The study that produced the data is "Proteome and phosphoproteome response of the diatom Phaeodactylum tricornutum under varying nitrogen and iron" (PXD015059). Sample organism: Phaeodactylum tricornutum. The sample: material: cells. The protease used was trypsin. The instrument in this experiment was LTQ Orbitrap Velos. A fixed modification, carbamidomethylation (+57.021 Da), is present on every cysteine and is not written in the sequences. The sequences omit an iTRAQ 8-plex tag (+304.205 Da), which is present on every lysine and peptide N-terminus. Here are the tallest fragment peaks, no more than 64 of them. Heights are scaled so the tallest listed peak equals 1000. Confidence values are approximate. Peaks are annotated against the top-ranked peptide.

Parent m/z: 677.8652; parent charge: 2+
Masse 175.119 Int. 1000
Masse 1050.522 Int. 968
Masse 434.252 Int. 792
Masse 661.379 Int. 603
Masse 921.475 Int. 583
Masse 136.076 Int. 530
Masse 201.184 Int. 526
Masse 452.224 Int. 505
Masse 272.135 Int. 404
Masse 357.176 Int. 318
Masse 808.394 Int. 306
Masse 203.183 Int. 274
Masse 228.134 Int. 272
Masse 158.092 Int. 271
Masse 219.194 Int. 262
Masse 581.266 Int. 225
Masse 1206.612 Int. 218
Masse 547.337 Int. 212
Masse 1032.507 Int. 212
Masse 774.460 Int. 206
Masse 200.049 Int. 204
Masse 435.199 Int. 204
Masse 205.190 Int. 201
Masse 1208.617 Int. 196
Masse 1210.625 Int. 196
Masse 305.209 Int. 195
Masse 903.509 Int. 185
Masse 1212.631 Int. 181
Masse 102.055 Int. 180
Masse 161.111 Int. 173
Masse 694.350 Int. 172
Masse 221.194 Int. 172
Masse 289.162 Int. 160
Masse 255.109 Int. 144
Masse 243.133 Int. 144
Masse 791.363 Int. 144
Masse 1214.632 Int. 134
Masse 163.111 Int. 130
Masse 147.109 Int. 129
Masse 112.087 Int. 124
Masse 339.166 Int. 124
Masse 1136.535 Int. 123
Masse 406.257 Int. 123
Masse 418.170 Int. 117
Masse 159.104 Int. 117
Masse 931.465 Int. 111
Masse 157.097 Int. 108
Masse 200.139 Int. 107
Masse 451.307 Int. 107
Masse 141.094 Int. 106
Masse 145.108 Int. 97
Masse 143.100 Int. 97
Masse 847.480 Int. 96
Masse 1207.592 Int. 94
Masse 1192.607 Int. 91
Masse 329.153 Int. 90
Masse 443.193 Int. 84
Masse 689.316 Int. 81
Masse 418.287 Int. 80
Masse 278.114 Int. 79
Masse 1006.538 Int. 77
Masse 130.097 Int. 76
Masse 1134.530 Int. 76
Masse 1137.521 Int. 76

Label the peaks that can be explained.
175.119 y1+, 289.162 y2+, 452.224 y3+, 581.266 y4+, 694.350 y5+, 808.394 y6+, 921.475 y7+, 434.252 b1+, 547.337 b2+, 661.379 b3+, 774.460 b4+, 903.509 b5+, 158.092 y1-NH3+, 272.135 y2-NH3+, 435.199 y3-NH3+, 339.166 y5-NH3++, 791.363 y6-NH3+, 406.257 a1+, 200.139 LN-CO internal, 228.134 LN internal, 243.133 LE internal, 278.114 YN internal, 357.176 NLE internal, 102.055 imm(E), 112.087 imm(R-NH3), 136.076 imm(Y), 305.209 tag ion

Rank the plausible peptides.
Q[+0.9840]LNLEYNR, 0.99

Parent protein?
ATP synthase gamma chain, chloroplastic (ATPC, Q41075), residues 342 to 349.

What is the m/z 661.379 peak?
m/z 661.379 is due to b3+, that is, the first 3 residues (QLN), charge 1+.

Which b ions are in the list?
b1, b2, b3, b4 and b5.

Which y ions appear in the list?
y1, y2, y3, y4, y5, y6 and y7.